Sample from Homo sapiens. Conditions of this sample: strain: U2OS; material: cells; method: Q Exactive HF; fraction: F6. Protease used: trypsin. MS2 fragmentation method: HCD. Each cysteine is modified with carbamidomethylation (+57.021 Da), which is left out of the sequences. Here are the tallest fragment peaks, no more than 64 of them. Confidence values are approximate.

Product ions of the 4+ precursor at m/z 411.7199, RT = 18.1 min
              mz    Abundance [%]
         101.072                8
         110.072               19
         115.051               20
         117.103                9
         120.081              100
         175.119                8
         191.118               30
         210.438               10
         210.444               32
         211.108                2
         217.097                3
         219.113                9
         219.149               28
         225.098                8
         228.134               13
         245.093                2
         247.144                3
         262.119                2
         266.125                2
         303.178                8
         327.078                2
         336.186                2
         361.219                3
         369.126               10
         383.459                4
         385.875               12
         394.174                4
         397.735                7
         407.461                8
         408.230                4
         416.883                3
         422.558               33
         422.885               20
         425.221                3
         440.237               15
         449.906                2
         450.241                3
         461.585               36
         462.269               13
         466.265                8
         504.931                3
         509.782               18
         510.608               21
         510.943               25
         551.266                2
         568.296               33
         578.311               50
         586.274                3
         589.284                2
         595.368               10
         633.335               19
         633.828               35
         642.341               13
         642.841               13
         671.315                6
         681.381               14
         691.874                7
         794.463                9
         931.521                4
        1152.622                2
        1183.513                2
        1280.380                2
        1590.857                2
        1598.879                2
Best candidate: [Carbamyl]-AFVQHSHLIQHQR (prob. 99%)
Monoisotopic mass: 1642.8441 Da
Mass error: +3.9 ppm
Protein: Zinc finger protein 250 (ZNF250, P15622)
Protein positions: 431-443
Marked peaks: Imm-Q = 101.072; Imm-H = 110.072; b1+ = 115.051; Imm-F = 120.081; y1+ = 175.119; internal-FV-CO = 219.149; internal-HS = 225.098; internal-VQ = 228.134; internal-FV = 247.144; b2+ = 262.119; internal-QH = 266.125; y2+ = 303.178; y9+++ = 385.875; y6++ = 397.735; p-NH3++++ = 407.461; y3+ = 440.237; y11+++ = 461.585; y7++ = 466.265; y8++ = 509.782; y12+++ = 510.608; y12+++ iso1 = 510.943; y4-NH3+ = 551.266; y4+ = 568.296; y9++ = 578.311; y10-H2O++ = 633.335; y10-NH3++ = 633.828; y10++ = 642.341; y10++ iso1 = 642.841; y5+ = 681.381; y11++ = 691.874; y6+ = 794.463; y7+ = 931.521